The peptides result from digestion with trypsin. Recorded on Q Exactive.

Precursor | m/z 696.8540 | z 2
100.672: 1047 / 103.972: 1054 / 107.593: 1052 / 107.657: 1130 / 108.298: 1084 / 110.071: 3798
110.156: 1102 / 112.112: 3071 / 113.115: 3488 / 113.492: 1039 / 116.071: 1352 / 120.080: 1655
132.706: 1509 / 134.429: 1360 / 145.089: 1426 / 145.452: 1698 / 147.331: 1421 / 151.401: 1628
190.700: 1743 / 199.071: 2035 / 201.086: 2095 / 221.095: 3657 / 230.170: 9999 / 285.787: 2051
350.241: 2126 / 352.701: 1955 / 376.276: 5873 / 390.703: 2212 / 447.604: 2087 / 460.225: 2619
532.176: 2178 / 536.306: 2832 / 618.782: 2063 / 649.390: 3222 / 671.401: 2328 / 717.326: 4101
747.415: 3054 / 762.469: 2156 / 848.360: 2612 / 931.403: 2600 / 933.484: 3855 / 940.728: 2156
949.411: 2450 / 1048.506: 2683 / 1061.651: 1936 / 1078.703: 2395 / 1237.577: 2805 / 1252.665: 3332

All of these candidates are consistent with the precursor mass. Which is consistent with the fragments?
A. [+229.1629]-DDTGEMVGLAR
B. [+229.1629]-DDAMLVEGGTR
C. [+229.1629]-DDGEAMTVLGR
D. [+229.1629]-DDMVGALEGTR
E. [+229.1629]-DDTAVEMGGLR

Choice C, [+229.1629]-DDGEAMTVLGR.

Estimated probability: 99%
Peak identities: 230.170 is cleaved tag, 460.225 is b2+, 717.326 is b5+, 747.415 is y7+, 848.360 is b6+, 931.403 is b7-H2O+, 933.484 is y9+, 949.411 is b7+, 1048.506 is y10+